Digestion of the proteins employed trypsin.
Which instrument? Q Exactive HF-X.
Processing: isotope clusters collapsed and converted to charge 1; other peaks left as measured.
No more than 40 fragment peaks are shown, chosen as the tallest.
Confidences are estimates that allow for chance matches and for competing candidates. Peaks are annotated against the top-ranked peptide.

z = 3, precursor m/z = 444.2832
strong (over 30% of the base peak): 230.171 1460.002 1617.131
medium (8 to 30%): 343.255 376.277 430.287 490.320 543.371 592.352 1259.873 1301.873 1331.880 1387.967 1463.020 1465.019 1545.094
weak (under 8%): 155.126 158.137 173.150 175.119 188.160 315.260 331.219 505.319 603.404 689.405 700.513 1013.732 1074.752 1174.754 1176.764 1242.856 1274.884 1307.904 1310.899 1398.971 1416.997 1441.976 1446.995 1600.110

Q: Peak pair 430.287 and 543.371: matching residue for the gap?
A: The residue matching the gap of 113.084 is leucine or isoleucine (L/I), residue mass 113.084.

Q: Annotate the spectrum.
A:
376.277  y1
505.319  y2
592.352  y3
689.405  y4
331.219  b1
430.287  b2
543.371  b3
230.171  intact tag

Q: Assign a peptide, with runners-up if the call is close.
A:
#1 [+229.1629]-TVIVPSEK[+229.1629] [99%]